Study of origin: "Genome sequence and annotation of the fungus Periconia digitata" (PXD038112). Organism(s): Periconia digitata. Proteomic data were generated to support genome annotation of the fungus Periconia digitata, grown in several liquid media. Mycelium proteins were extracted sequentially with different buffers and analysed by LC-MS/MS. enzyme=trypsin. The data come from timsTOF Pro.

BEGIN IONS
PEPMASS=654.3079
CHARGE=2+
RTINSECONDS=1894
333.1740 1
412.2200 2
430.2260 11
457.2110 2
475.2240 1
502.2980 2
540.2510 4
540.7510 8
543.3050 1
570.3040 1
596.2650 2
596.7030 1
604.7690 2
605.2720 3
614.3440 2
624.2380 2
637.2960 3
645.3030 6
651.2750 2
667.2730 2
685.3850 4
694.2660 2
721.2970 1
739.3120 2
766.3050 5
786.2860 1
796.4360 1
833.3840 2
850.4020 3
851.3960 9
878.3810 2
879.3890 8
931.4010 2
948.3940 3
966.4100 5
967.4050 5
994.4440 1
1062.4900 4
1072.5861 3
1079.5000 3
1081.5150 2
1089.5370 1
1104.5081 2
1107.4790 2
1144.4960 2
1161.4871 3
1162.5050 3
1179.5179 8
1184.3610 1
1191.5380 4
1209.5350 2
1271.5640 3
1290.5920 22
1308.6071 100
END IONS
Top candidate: VEIDLAAIPEGK, carrying an iron(III) ion in place of three protons (+52.911 Da) at an undetermined site
Chance of being right: 0.90
Lower-ranked matches: nothing close
Protein match: Cytochrome b-c1 complex subunit Rieske, mitochondrial (PDIGIT_LOCUS1940, A0A9W4U4J9); Precursor neutral mass: 1306.601 Da
What each peak is:
333.17: y3
412.22: y4-18
430.23: y4
540.25: y10^2+
543.31: y5
596.27: y11-17^2+
604.77: y11^2+
614.34: y6
645.30: prec-18^2+
685.39: y7
694.27: b6
878.38: b8
948.39: y9-18
966.41: y9
967.41: y9 iso1
1079.50: y10
1161.49: b11